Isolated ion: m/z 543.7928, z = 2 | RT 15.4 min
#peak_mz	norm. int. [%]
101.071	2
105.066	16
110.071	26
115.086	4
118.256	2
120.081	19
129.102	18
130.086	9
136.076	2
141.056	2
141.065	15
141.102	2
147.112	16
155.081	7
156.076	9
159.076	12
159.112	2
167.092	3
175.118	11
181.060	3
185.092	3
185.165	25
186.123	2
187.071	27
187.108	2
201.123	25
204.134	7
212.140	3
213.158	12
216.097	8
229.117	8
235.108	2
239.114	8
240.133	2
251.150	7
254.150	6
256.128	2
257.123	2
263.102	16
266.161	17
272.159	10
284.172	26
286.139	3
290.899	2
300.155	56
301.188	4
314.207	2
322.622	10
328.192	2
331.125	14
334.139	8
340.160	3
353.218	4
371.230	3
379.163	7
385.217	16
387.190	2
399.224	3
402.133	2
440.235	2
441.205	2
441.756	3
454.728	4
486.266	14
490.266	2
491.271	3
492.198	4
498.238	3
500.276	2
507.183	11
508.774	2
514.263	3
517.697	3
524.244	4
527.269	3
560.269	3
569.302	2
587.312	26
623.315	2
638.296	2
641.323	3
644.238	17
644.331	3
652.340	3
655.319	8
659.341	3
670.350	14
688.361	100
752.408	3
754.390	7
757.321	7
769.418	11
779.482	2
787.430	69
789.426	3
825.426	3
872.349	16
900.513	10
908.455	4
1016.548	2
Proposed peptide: ADIVTTTTHK
Confidence: confident, 99%
Elemental formula: C46H79N13O17 | Precursor error: -0.6 ppm | Taxon: Homo sapiens | Observed mass: 1085.571 Da | Residues whose order the peaks leave open: A1-D2
Peak identities:
- 110.071: Imm-H
- 129.102: y1-H2O
- 130.086: y1-NH3
- 147.112: y1
- 159.076: a2
- 185.165: int. IV-CO
- 187.071: b2
- 201.123: int. VT
- 213.158: int. IV
- 229.117: int. DI
- 239.114: int. TH
- 266.161: y2-H2O
- 272.159: a3
- 284.172: y2
- 300.155: b3
- 314.207: int. IVT
- 340.160: int. TTH
- 371.230: a4
- 385.217: y3
- 399.224: b4
- 441.205: int. TTTH
- 441.756: y8-H2O++
- 486.266: y4
- 500.276: b5
- 569.302: y5-H2O
- 587.312: y5
- 670.350: y6-H2O
- 688.361: y6
- 769.418: y7-H2O
- 787.430: y7
- 900.513: y8

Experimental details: Species: Homo sapiens. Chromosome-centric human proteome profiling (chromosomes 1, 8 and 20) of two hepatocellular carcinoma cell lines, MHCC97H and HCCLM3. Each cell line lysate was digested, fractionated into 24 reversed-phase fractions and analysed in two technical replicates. Sample details: run type: fraction series; strain: MHCC97H; material: cells; health: hepatocellular carcinoma; method: Q Exactive, data-dependent LC-MS/MS. For these spectra the fragmentation method was HCD.